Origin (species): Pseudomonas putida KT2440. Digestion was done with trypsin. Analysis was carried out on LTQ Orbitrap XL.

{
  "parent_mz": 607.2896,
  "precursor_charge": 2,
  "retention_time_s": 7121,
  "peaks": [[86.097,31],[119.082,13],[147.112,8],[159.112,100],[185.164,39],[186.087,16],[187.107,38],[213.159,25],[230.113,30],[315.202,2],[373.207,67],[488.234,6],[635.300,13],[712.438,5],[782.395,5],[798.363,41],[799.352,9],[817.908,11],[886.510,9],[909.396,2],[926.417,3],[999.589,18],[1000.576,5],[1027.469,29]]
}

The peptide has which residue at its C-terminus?
K (lysine).

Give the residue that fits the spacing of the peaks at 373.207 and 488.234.
Observed 115.027, residue mass 115.027, matched to aspartate (D).

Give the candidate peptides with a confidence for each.
SVTQYFDPEK
Confidence: firm, 99%
Close rivals: none

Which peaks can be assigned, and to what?
147.112: y1+; 159.112: a2+; 187.107: b2+; 230.113: TQ internal; 373.207: y3+; 488.234: y4+; 635.300: y5+; 798.363: y6+; 909.396: y7-NH3+; 926.417: y7+; 1027.469: y8+